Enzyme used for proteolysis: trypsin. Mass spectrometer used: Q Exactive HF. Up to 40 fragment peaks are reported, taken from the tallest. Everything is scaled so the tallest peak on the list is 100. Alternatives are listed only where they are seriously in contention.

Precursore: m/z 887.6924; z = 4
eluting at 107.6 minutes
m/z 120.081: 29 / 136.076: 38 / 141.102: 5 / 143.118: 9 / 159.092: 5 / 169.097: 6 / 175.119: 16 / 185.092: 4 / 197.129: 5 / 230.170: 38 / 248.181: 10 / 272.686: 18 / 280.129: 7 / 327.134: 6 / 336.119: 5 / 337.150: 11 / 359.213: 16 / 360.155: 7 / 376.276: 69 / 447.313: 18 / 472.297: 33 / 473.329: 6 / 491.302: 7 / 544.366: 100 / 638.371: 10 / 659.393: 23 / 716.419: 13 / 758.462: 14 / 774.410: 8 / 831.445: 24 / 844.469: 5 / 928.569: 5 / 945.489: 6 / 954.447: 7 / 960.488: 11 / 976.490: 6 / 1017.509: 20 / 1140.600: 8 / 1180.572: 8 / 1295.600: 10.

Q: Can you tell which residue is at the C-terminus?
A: Lysine [K].

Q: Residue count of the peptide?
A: It has 28 residues.

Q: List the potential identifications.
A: {"[+229.1629]-ELPFDEGYDASNNQFVNMFTAGIVDPAK[+229.1629]": "confident, 99%"}

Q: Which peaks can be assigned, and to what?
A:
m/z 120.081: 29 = immonium F / 136.076: 38 = immonium Y / 141.102: 5 = internal-PA-CO / 143.118: 9 = ? / 159.092: 5 = ? / 169.097: 6 = internal-PA / 175.119: 16 = ? / 185.092: 4 = ? / 197.129: 5 = ? / 230.170: 38 = tag ion / 248.181: 10 = ? / 272.686: 18 = y3^2 / 280.129: 7 = ? / 327.134: 6 = ? / 336.119: 5 = internal-GYD / 337.150: 11 = ? / 359.213: 16 = b1 / 360.155: 7 = internal-PFD / 376.276: 69 = y1 / 447.313: 18 = y2 / 472.297: 33 = b2 / 473.329: 6 = ? / 491.302: 7 = y8-H2O^2 / 544.366: 100 = y3 / 638.371: 10 = ? / 659.393: 23 = y4 / 716.419: 13 = b4 / 758.462: 14 = y5 / 774.410: 8 = ? / 831.445: 24 = b5 / 844.469: 5 = ? / 928.569: 5 = y7 / 945.489: 6 = ? / 954.447: 7 = ? / 960.488: 11 = b6 / 976.490: 6 = ? / 1017.509: 20 = b7 / 1140.600: 8 = ? / 1180.572: 8 = b8 / 1295.600: 10 = b9.

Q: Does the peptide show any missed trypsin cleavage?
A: None were missed.

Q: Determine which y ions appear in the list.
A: y1, y2, y3, y4, y5 and y7.

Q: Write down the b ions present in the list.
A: b1, b2, b4, b5, b6, b7, b8 and b9.

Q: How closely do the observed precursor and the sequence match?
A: The computed m/z is 887.6918; the error is therefore +0.6 ppm.